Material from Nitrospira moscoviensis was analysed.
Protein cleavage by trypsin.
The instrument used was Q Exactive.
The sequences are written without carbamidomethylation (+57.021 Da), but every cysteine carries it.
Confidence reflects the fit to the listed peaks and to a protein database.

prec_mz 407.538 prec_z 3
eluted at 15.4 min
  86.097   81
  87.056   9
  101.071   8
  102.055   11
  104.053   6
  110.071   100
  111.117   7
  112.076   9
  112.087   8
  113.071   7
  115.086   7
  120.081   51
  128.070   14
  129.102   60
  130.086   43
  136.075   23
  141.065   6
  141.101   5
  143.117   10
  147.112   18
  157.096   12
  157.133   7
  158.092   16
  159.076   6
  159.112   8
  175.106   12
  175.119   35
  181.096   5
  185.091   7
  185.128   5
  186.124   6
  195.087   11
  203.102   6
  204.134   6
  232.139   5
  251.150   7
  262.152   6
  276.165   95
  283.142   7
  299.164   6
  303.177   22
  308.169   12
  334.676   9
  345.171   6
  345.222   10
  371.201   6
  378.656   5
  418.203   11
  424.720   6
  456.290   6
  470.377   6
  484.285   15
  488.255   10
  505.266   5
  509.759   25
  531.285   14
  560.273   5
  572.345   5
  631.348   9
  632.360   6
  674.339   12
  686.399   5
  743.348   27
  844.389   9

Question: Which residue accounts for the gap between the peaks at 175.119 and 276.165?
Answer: Observed 101.046, residue mass 101.048, matched to threonine (T).

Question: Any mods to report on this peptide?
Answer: No.

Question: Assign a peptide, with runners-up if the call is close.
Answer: TTGMRPSVDTR - secure, 99%

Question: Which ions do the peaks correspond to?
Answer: 104.053 (Imm-M), 112.087 (Imm-R-NH3), 158.092 (y1-NH3), 175.106 (a2), 175.119 (y1), 185.091 (b2-H2O), 203.102 (b2), 276.165 (y2), 345.171 (internal-GMR), 509.759 (y9++), 560.273 (y10++), 674.339 (y6)

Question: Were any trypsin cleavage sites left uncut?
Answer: Missed sites: 0.

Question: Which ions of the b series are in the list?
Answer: b2.

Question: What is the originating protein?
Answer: Ribosomal RNA large subunit methyltransferase L (rlmL, A0A0K2GCQ2), residues 127 to 137.

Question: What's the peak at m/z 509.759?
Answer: The identity of the m/z 509.759 peak is y9++: the last 9 residues (GMRPSVDTR), charge 2+.